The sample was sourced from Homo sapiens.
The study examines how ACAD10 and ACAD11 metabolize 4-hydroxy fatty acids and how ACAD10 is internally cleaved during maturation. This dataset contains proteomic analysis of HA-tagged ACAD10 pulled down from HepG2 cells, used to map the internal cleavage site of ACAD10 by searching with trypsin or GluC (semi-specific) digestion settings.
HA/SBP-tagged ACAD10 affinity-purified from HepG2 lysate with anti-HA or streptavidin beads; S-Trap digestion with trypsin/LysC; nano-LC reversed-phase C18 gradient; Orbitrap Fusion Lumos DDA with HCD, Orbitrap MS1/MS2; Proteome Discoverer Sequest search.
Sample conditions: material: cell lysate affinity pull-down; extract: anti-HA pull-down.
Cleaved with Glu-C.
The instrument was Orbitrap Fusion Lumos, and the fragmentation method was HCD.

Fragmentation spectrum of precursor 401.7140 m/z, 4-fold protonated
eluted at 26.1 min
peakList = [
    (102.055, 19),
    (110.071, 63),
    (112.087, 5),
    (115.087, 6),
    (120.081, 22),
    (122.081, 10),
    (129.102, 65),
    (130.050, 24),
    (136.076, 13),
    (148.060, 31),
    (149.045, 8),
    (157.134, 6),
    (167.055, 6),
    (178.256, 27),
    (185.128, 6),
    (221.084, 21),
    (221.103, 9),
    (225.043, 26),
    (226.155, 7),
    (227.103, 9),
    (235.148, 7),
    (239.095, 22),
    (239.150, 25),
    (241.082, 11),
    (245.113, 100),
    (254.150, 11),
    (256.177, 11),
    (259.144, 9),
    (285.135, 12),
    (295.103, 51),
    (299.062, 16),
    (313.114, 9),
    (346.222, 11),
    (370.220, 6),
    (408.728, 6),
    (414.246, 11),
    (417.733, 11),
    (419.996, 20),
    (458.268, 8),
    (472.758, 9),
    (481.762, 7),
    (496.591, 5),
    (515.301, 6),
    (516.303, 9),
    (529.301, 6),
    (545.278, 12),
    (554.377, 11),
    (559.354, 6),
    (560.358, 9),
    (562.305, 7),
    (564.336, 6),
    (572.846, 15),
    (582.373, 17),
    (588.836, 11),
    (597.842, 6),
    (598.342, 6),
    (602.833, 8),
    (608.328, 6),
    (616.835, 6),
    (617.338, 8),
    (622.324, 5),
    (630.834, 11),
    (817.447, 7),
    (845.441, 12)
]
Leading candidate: VRTGTYRQLFHPE
Reliability: confident, 99%
Mods: none; Chemical formula: C72H110N22O20; Theoretical neutral mass: 1602.8267 Da; Error: +0.1 ppm; Matched intensity: 41%; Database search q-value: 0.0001; Observed mass: 1602.827 Da; Residues the ladder does not order: V1-R2, T3-G4, Y6-R7, L9-H11
Interpreted peaks: 102.055 [imm. E] | 110.071 [imm. H] | 112.087 [imm. R-NH3] | 120.081 [b(2)-NH3++] | 130.050 [y(1)-H2O] | 136.076 [imm. Y] | 148.060 [y(1)] | 227.103 [y(2)-H2O] | 239.150 [b(2)-NH3] | 245.113 [y(2)] | 256.177 [b(2)] | 408.728 [b(7)-H2O++] | 414.246 [b(4)] | 417.733 [b(7)++] | 472.758 [b(8)-H2O++] | 481.762 [b(8)++] | 529.301 [b(9)-H2O++] | 545.278 [y(8)++] | 602.833 [b(10)-H2O++]